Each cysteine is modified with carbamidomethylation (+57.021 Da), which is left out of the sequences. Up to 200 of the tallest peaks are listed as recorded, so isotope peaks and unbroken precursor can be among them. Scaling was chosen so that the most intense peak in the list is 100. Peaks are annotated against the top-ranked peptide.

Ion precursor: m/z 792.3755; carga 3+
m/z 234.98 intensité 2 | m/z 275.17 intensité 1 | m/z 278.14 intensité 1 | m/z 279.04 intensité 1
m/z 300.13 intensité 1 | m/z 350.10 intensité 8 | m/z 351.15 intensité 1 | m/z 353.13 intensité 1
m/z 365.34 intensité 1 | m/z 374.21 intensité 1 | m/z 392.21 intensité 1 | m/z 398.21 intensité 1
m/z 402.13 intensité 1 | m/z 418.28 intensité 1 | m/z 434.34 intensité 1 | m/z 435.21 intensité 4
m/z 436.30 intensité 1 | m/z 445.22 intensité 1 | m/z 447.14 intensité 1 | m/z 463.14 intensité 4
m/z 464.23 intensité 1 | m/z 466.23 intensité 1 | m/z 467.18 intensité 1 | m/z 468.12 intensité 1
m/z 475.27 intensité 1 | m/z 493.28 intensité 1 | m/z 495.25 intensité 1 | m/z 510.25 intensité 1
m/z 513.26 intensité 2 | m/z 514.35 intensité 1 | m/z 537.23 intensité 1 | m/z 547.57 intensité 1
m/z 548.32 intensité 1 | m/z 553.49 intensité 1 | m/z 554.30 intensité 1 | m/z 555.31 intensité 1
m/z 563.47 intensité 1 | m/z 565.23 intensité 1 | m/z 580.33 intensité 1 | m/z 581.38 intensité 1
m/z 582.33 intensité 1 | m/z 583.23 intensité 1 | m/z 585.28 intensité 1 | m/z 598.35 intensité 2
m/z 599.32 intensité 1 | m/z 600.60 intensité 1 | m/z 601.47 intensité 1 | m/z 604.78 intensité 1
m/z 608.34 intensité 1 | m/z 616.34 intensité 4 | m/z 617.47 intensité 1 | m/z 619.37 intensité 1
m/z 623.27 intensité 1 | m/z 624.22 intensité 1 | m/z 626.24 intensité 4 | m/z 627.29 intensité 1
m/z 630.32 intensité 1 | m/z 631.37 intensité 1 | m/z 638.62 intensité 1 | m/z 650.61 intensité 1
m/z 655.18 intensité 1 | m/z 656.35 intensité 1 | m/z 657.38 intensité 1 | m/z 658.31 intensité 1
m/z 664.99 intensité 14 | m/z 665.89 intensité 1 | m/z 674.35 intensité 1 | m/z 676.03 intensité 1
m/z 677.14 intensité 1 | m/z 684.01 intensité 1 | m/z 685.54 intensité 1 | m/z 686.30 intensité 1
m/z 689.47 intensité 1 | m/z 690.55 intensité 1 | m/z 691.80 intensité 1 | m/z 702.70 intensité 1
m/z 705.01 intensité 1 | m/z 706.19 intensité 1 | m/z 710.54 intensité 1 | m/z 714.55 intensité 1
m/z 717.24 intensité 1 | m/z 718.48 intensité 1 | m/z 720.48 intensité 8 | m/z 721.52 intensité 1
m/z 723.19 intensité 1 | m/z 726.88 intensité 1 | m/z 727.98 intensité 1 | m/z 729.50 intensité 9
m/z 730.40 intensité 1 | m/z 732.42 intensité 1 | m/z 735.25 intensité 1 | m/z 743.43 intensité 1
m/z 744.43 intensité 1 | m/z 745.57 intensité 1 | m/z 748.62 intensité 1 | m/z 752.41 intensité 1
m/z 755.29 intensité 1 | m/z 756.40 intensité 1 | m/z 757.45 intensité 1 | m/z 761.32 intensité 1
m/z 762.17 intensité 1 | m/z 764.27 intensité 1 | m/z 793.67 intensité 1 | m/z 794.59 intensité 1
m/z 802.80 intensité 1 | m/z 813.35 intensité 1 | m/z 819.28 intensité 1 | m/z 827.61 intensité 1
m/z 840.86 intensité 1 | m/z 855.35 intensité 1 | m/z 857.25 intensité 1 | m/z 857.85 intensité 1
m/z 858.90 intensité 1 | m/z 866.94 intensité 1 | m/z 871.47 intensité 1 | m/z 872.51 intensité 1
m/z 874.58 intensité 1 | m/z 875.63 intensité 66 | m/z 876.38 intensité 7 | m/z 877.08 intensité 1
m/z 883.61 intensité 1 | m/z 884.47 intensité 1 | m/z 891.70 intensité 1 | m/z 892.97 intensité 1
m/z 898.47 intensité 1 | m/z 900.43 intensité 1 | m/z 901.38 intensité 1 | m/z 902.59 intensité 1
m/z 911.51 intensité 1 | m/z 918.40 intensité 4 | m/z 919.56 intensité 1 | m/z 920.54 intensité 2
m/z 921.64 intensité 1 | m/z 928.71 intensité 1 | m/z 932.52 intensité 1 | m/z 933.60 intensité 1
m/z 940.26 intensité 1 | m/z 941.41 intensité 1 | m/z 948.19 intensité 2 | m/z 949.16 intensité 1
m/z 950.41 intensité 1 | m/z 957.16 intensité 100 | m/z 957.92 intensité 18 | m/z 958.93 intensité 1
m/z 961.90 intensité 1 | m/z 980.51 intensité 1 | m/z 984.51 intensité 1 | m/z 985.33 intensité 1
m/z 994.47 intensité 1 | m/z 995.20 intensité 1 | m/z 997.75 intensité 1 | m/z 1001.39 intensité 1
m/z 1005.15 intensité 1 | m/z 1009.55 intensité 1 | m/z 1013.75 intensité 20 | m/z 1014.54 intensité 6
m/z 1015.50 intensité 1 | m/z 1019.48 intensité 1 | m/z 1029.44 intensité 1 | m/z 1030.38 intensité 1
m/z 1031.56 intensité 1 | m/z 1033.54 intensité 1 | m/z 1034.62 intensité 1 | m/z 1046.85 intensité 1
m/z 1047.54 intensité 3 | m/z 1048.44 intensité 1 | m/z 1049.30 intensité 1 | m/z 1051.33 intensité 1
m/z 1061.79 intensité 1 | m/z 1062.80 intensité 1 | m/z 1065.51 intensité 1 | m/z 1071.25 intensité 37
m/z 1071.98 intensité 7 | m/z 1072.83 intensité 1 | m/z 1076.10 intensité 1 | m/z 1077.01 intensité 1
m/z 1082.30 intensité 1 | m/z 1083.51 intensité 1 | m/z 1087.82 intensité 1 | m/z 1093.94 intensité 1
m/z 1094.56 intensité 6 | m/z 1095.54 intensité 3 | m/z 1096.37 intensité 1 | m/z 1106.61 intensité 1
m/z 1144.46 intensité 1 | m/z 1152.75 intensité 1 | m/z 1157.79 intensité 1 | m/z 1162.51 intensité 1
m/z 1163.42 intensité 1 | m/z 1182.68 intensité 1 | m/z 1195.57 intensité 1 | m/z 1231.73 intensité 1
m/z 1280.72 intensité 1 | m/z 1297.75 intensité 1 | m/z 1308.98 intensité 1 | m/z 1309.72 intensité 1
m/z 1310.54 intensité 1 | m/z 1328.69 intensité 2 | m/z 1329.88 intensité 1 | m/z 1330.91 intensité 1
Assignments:
350.10 → b3
351.15 → b3 13C
435.21 → a4
463.14 → b4
464.23 → b4 13C
616.34 → y10²⁺
626.24 → b5
627.29 → b5 13C
664.99 → y11²⁺
720.48 → y12-H2O²⁺
729.50 → y12²⁺
875.63 → y14²⁺
918.40 → b7
919.56 → b7 13C
957.16 → y15²⁺
1013.75 → y16²⁺
1047.54 → b8
1048.44 → b8 13C
1071.25 → y17²⁺
1094.56 → y9
1095.54 → y9 13C
1328.69 → y11
1329.88 → y11 13C
Interpretation: AYDIYYEEPHPNSEIFFIK
Reliability: probable
Modified residues: none | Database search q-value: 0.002 | Source protein: L-ribulose-5-phosphate 3-epimerase (sgaU, Q600L5) | Protein's organism: Mesomycoplasma hyopneumoniae | Precursor neutral mass: 2374.105 Da | Cleavage: one end was not made by the enzyme

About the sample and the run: Species in the dataset: Mesomycoplasma hyopneumoniae 232 and Mycoplasma feriruminatoris. The sample: strain: 232; material: cells; medium: Hayflick medium without glucose with 0.5% sodium pyruvate; time: 48 h growth. Proteolysis: trypsin. Setup: LTQ Orbitrap Velos, CID. The fragment scans are low resolution (about ±0.5 m/z).